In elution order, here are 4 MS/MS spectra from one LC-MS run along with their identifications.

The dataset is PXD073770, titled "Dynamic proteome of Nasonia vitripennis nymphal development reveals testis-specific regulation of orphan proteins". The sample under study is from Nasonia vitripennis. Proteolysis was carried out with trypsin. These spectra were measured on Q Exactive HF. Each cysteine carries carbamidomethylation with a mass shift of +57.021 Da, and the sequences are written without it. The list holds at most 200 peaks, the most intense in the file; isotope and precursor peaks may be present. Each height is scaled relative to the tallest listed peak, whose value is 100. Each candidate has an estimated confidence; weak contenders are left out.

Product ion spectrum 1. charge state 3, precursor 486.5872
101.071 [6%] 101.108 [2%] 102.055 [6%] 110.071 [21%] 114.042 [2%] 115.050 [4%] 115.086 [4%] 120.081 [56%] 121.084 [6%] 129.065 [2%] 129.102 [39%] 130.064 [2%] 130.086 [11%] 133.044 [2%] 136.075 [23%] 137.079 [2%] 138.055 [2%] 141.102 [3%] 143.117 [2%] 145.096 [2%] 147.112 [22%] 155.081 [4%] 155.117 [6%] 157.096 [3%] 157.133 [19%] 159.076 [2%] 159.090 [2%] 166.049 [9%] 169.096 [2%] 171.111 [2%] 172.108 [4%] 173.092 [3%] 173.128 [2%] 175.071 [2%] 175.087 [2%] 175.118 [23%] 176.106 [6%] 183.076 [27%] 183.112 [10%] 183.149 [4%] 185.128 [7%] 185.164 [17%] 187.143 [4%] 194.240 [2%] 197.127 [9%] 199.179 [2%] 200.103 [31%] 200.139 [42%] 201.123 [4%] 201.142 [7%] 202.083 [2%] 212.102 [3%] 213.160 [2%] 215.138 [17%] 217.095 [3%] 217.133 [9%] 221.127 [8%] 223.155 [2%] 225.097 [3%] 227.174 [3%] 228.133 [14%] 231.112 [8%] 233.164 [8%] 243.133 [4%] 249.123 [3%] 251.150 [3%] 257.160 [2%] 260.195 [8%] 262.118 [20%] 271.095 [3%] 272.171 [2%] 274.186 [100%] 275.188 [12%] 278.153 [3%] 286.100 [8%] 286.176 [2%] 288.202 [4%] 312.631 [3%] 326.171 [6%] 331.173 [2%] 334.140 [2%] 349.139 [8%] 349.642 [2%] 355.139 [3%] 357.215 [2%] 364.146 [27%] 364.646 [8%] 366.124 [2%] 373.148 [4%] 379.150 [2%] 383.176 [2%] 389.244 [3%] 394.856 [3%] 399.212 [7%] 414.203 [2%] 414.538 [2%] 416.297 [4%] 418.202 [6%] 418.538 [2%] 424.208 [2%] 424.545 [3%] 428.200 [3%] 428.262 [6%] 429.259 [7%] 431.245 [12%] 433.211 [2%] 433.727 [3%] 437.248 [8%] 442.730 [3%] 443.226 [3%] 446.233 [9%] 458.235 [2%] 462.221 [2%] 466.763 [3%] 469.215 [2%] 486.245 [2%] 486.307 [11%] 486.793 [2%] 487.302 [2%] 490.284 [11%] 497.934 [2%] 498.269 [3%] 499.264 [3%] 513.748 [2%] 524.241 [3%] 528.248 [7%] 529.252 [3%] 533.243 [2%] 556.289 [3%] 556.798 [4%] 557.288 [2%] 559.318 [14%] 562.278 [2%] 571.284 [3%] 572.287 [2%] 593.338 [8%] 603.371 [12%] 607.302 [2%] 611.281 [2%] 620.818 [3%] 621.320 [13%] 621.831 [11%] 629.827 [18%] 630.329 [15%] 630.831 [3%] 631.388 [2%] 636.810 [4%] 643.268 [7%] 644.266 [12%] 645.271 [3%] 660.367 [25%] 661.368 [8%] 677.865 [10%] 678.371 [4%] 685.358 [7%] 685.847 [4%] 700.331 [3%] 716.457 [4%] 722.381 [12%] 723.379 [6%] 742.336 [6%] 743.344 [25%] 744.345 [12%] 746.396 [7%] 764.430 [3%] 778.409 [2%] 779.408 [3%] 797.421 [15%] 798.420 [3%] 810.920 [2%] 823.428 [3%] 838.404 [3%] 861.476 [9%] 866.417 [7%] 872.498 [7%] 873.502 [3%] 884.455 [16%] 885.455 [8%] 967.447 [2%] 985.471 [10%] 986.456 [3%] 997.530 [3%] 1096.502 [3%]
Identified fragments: 175.118 is y1 +R; 274.186 is y2 +V; 446.233 is y4 +GD; 559.318 is y5 +I; 660.367 is y6 +T; 797.421 is y7 +H; 399.212 is y7 2+; 884.455 is y8 +S; 442.730 is y8 2+; 997.530 is y9 +L; 556.289 is y10 2+ +N; 629.827 is y11 2+ +F; 200.103 is b2 +AQ; 257.160 is y2-NH3; 779.408 is y7-H2O; 433.727 is y8-H2O 2+; 620.818 is y11-H2O 2+; 621.320 is y11-NH3 2+; 183.076 is b2-NH3; 172.108 is a2; 101.071 is Imm-Q; 110.071 is Imm-H; 120.081 is Imm-F; 121.084 is Imm-F isotope; 275.188 is y2 isotope; 630.329 is y11 2+ isotope; 630.831 is y11 2+ 2nd isotope; 661.368 is y6 isotope; 798.420 is y7 isotope; 885.455 is y8 isotope
Putative peptide: AQFNLSHTIGDVR [near certain]
Share of listed intensity explained: 34%
Protein: NSFL1 cofactor p47 (100116785, A0A7M7G2F7)
Species: Nasonia vitripennis

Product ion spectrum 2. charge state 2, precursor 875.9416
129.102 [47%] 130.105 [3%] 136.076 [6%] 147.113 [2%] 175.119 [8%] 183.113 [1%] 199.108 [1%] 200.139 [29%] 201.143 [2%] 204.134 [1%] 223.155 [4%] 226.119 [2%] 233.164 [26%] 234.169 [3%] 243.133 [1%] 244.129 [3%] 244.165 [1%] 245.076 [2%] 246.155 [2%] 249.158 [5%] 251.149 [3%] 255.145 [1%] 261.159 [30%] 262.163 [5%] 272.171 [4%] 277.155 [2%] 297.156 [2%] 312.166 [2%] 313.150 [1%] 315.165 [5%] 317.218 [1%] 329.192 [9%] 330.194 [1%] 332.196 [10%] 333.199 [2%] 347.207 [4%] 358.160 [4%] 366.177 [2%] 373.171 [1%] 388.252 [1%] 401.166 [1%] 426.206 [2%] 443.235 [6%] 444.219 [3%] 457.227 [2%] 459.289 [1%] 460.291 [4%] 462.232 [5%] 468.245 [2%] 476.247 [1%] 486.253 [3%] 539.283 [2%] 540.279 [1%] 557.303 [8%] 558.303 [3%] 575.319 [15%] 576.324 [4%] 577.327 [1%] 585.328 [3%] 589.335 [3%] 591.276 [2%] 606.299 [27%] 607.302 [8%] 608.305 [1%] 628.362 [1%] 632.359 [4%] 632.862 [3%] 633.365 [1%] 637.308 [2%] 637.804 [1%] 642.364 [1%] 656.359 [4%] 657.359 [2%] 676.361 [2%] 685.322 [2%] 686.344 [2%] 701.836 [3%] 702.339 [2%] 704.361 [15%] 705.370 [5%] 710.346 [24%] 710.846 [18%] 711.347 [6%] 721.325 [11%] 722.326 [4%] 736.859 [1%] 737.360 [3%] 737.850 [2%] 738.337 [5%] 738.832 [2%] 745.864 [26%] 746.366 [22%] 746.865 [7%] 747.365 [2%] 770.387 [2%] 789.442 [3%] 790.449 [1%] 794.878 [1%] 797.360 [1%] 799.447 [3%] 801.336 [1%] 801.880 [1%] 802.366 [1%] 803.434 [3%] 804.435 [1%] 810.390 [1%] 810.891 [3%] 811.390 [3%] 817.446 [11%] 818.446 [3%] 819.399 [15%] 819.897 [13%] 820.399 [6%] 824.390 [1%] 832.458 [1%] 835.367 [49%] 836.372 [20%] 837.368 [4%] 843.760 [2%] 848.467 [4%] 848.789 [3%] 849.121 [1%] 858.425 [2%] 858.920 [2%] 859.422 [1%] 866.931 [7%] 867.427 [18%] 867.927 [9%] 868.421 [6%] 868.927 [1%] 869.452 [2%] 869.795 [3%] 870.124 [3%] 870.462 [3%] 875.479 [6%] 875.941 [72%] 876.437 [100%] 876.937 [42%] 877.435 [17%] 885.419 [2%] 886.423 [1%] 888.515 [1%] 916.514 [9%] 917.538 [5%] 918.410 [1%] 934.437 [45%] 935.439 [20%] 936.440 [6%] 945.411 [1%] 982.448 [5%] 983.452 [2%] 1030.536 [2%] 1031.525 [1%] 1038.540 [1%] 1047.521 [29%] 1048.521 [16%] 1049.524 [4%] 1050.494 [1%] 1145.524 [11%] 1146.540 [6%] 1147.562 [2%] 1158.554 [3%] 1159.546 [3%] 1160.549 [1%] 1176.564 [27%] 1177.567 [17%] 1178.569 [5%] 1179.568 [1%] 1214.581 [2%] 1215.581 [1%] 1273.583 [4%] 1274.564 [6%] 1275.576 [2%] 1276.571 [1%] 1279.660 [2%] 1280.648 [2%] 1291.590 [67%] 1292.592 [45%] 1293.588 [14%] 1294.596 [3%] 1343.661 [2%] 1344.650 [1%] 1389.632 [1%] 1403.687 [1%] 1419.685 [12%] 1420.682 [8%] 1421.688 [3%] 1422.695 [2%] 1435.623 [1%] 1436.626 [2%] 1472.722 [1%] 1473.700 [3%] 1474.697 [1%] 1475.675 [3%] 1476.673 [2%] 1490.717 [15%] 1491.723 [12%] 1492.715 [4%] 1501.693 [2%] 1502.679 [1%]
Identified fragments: 175.119 is y1 +R; 272.171 is y2 +P; 329.192 is y3 +G; 443.235 is y4 +N; 606.299 is y5 +Y; 721.325 is y6 +D; 835.367 is y7 +N; 934.437 is y8 +V; 1047.521 is y9 +L; 1176.564 is y10 +E; 1291.590 is y11 +D; 1419.685 is y12 +K; 710.346 is y12 2+; 1490.717 is y13 +A; 745.864 is y13 2+; 819.399 is y14 2+ +F; 261.159 is b2 +IF; 332.196 is b3 +A; 460.291 is b4 +K; 575.319 is b5 +D; 704.361 is b6 +E; 817.446 is b7 +L; 916.514 is b8 +V; 255.145 is y2-NH3; 312.166 is y3-NH3; 426.206 is y4-NH3; 1158.554 is y10-H2O; 1273.583 is y11-H2O; 1274.564 is y11-NH3; 701.836 is y12-NH3 2+; 1472.722 is y13-H2O; 1473.700 is y13-NH3; 736.859 is y13-H2O 2+; 810.390 is y14-H2O 2+; 810.891 is y14-NH3 2+; 557.303 is b5-H2O; 686.344 is b6-H2O; 233.164 is a2; 676.361 is a6; 888.515 is a8; 866.931 is prec-H2O 2+; 867.427 is prec-NH3 2+; 875.941 is prec 2+; 200.139 is internal AK; 243.133 is internal EL; 244.129 is internal KD; 245.076 is internal DE; 315.165 is internal AKD; 347.207 is internal FAK; 358.160 is internal DEL; 373.171 is internal KDE; 457.227 is internal DELV; 462.232 is internal FAKD; 486.253 is internal KDEL; 136.076 is Imm-Y; 201.143 is internal AK isotope; 234.169 is a2 isotope; 262.163 is b2 isotope; 330.194 is y3 isotope; 333.199 is b3 isotope; 558.303 is b5-H2O isotope; 576.324 is b5 isotope; 577.327 is b5 2nd isotope; 607.302 is y5 isotope; 608.305 is y5 2nd isotope; 702.339 is y12-NH3 2+ isotope; 705.370 is b6 isotope; 710.846 is y12 2+ isotope; 711.347 is y12 2+ 2nd isotope; 722.326 is y6 isotope; 746.366 is y13 2+ isotope; 746.865 is y13 2+ 2nd isotope; 747.365 is y13 2+ 3rd isotope; 811.390 is y14-NH3 2+ isotope; 818.446 is b7 isotope; 819.897 is y14 2+ isotope; 820.399 is y14 2+ 2nd isotope; 836.372 is y7 isotope; 837.368 is y7 2nd isotope; 867.927 is prec-NH3 2+ isotope; 868.421 is prec-NH3 2+ 2nd isotope; 868.927 is prec-NH3 2+ 3rd isotope; 876.437 is prec 2+ isotope; 876.937 is prec 2+ 2nd isotope; 877.435 is prec 2+ 3rd isotope; 935.439 is y8 isotope; 936.440 is y8 2nd isotope; 1048.521 is y9 isotope; 1049.524 is y9 2nd isotope; 1177.567 is y10 isotope; 1178.569 is y10 2nd isotope; 1179.568 is y10 3rd isotope; 1275.576 is y11-NH3 isotope; 1276.571 is y11-NH3 2nd isotope; 1292.592 is y11 isotope; 1293.588 is y11 2nd isotope; 1294.596 is y11 3rd isotope; 1420.682 is y12 isotope; 1421.688 is y12 2nd isotope; 1422.695 is y12 3rd isotope; 1474.697 is y13-NH3 isotope; 1491.723 is y13 isotope; 1492.715 is y13 2nd isotope
Putative peptide: IFAKDELVNDYNGPR [near certain]
Share of listed intensity explained: 83%
Protein: Protein disulfide-isomerase (A0A7M7G183)
Species: Nasonia vitripennis

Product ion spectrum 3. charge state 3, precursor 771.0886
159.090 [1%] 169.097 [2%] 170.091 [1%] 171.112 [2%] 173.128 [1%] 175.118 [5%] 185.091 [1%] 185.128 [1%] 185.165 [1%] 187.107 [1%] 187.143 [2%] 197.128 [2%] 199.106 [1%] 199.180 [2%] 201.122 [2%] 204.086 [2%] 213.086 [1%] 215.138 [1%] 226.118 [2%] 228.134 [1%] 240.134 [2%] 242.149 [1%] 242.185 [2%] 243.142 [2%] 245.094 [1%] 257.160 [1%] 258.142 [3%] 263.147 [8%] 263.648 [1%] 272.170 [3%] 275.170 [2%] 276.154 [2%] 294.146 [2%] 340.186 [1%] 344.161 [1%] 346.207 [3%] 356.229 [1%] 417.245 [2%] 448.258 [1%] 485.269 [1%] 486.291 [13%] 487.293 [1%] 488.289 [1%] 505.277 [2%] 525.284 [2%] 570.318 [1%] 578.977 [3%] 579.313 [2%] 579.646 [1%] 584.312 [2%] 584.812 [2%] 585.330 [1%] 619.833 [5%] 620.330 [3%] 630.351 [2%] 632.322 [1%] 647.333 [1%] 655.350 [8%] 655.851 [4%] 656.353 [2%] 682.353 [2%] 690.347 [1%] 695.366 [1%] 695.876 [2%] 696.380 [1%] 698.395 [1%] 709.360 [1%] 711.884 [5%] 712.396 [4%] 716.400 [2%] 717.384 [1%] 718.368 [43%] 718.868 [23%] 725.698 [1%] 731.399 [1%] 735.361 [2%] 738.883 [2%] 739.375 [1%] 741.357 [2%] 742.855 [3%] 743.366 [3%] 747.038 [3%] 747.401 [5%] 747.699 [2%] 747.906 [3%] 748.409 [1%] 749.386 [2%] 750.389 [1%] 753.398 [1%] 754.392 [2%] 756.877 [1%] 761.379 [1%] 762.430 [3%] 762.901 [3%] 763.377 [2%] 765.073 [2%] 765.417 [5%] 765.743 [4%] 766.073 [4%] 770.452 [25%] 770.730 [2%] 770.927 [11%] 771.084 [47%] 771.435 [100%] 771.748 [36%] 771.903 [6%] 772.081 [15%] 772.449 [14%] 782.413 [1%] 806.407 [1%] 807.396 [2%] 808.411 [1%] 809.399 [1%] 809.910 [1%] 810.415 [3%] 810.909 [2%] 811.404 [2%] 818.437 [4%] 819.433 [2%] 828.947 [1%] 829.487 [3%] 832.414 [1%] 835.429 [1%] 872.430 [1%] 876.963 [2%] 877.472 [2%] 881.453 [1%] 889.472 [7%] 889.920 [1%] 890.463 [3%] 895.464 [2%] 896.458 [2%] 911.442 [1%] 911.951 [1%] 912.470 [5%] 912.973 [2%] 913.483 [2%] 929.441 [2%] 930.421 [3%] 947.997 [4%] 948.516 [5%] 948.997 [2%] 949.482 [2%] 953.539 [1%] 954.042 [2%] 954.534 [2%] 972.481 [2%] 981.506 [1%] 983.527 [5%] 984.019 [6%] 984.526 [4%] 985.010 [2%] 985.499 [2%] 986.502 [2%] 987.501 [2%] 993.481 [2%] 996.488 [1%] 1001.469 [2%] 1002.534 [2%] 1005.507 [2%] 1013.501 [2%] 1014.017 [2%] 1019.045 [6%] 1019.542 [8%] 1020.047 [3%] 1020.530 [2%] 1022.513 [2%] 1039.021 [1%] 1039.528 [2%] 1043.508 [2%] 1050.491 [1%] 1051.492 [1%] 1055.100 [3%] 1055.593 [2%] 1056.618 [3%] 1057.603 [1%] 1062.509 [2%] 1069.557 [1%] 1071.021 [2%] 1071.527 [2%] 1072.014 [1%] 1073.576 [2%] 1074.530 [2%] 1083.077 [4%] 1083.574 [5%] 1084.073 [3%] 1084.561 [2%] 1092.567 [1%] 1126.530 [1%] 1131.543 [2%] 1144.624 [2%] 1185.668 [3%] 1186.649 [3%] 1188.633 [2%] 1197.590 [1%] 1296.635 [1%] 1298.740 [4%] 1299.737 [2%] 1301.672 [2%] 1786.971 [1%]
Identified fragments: 275.170 is y2 +QK; 346.207 is y3 +A; 417.245 is y4 +A; 488.289 is y5 +A; 630.351 is y7 +AA; 731.399 is y8 +T; 818.437 is y9 +S; 889.472 is y10 +A; 1002.534 is y11 +I; 1073.576 is y12 +A; 1144.624 is y13 +A; 1786.971 is y20; 525.284 is b4; 263.147 is b4 2+; 448.258 is b8 2+; 505.277 is b9 2+ +N; 584.312 is b11 2+ +SA; 619.833 is b12 2+ +A; 655.350 is b13 2+ +A; 711.884 is b14 2+ +I; 747.401 is b15 2+ +A; 876.963 is b18 2+ +STA; 912.470 is b19 2+ +A; 947.997 is b20 2+ +A; 983.527 is b21 2+ +A; 1019.045 is b22 2+ +A; 1083.077 is b23 2+ +Q; 257.160 is y2-H2O; 258.142 is y2-NH3; 872.430 is y10-NH3; 1069.557 is y23-NH3 2+; 738.883 is b15-NH3 2+; 782.413 is b16-NH3 2+; 765.073 is prec-H2O 3+; 765.417 is prec-NH3 3+; 771.084 is prec 3+; 263.648 is b4 2+ isotope; 584.812 is b11 2+ isotope; 620.330 is b12 2+ isotope; 655.851 is b13 2+ isotope; 656.353 is b13 2+ 2nd isotope; 747.906 is b15 2+ isotope; 748.409 is b15 2+ 2nd isotope; 819.433 is y9 isotope; 877.472 is b18 2+ isotope; 912.973 is b19 2+ isotope; 913.483 is b19 2+ 2nd isotope; 1019.542 is b22 2+ isotope; 1020.047 is b22 2+ 2nd isotope; 1083.574 is b23 2+ isotope; 1084.073 is b23 2+ 2nd isotope
Putative peptide: RRPDGTIVNSAAAIASTAAAAAQK [near certain]
Share of listed intensity explained: 27%
Protein: RNA helicase (100124197, A0A7M7IVC4)
Species: Nasonia vitripennis

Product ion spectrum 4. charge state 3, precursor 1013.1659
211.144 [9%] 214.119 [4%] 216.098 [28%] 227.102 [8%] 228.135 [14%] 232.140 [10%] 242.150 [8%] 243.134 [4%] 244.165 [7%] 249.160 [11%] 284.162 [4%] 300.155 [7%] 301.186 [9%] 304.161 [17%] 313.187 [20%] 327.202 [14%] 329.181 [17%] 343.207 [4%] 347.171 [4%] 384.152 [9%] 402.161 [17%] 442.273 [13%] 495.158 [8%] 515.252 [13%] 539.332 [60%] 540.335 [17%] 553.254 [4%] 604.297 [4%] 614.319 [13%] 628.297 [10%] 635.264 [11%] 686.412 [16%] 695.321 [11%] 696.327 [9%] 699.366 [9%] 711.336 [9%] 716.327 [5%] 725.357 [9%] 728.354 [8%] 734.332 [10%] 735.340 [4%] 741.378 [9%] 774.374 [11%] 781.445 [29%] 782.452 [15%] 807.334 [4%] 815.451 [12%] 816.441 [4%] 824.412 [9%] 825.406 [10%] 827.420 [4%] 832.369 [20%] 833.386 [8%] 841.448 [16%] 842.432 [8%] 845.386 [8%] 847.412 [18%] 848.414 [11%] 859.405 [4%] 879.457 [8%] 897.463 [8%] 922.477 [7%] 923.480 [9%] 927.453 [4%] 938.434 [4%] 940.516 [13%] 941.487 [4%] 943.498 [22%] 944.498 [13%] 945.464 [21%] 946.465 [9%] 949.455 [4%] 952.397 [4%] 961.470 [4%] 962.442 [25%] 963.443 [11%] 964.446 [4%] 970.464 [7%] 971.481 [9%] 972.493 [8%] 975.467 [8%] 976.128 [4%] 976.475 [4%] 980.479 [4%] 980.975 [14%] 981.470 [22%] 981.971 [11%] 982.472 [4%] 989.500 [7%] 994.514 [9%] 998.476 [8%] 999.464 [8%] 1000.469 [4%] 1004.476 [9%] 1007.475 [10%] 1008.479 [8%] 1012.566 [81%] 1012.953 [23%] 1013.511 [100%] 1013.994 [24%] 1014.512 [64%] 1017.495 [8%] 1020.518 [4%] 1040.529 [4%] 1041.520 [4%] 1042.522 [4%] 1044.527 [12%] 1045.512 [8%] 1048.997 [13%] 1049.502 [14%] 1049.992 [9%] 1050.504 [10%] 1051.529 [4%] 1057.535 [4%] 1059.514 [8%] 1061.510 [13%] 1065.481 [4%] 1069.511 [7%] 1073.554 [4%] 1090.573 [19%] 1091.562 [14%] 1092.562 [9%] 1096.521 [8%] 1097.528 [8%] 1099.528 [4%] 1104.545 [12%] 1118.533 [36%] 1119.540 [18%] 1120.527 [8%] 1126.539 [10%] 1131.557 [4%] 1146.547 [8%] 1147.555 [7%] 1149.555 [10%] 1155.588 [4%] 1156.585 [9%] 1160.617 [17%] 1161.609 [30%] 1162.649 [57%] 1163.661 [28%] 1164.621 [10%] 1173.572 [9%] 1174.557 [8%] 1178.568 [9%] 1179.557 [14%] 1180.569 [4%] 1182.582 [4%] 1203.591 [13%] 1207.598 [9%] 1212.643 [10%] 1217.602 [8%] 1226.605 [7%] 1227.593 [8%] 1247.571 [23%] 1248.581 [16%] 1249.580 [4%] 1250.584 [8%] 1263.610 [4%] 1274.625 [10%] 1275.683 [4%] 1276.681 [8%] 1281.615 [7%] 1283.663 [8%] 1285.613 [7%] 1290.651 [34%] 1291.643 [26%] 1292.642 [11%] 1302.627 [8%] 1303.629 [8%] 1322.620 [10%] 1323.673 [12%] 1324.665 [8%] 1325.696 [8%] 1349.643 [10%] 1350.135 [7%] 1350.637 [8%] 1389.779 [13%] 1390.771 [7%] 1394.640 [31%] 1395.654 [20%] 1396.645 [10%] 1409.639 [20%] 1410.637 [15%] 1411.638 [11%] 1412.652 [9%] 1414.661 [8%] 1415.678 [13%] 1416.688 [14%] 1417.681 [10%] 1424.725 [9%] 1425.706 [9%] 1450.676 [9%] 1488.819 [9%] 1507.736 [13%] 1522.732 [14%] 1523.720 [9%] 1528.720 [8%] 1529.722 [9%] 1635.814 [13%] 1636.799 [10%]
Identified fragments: 304.161 is y2 +ER; 635.264 is y5 +TDD; 734.332 is y6 +V; 847.412 is y7 +L; 962.442 is y8 +D; 1061.510 is y9 +V; 1118.533 is y10 +G; 1247.571 is y11 +E; 1394.640 is y12 +F; 1507.736 is y13 +L; 1349.643 is y23 2+; 975.467 is y25 3+ +PE; 211.144 is b2 +LP; 628.297 is b6; 741.378 is b7 +I; 999.464 is b9 +EE; 1274.625 is b11 +FK; 402.161 is y3-NH3; 716.327 is y6-H2O; 980.479 is b17-NH3 2+; 1007.475 is prec-NH3 3+; 735.340 is y6 isotope; 848.414 is y7 isotope; 963.443 is y8 isotope; 964.446 is y8 2nd isotope; 1000.469 is b9 isotope; 1119.540 is y10 isotope; 1248.581 is y11 isotope; 1249.580 is y11 2nd isotope; 1350.135 is y23 2+ isotope; 1350.637 is y23 2+ 2nd isotope; 1395.654 is y12 isotope
Putative peptide: LPESSNIEEFKQQLFEGVDLVTDDER [very likely]
Share of listed intensity explained: 17%
Protein: Fatty acid synthase (100121447, A0A7M7GC03)
Species: Nasonia vitripennis